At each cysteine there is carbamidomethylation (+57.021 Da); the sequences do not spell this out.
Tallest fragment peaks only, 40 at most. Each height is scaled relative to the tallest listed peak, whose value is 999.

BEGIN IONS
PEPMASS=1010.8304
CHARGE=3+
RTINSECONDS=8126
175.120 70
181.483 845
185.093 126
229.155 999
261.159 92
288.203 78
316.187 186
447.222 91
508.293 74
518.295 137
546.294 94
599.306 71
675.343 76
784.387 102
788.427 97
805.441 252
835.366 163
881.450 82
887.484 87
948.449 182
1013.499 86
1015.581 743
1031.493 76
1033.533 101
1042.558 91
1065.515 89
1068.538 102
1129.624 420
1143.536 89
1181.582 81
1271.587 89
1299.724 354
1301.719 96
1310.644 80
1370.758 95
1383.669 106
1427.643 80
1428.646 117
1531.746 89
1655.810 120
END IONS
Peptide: LVGEFLEVTCINPTFICDHPQIMSPL 90%
Modifications: only the fixed ones
Monoisotopic mass: 3029.4701 Da
Precursor error: -0.2 ppm
Bond coverage: 8 of 25
Protein: Lysine--tRNA ligase (KARS1, Q15046)
Precursor neutral mass: 3029.469 Da
Cleavage: one end was not made by the enzyme
Ion assignments:
229.16,y2+ +PL
316.19,y3+ +S
447.22,y4+ +M
1310.64,y11+
1655.81,y14+ +PTF
546.29,b5+
788.43,b7+ +LE
887.48,b8+ +V
518.30,a5+

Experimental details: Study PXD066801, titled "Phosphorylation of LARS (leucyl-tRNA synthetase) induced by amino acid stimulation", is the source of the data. Species sampled: Homo sapiens. The study asks which post-translational modifications leucyl-tRNA synthetase (LARS) acquires when cells are stimulated with amino acids, linked to its lysosomal, mTORC1-activating role. FLAG-tagged LARS expressed in HEK293T cells was affinity-purified after 24 h amino acid starvation or after 1 h amino acid restimulation, and the LARS gel band was analysed for phosphorylation. Sample conditions: strain: HEK293T; material: cells; genotype: overexpression of FLAG-tagged LARS; extract: anti-FLAG affinity purification, in-gel digest of LARS band. The peptides result from digestion with trypsin. For these measurements the instrument was Orbitrap Eclipse.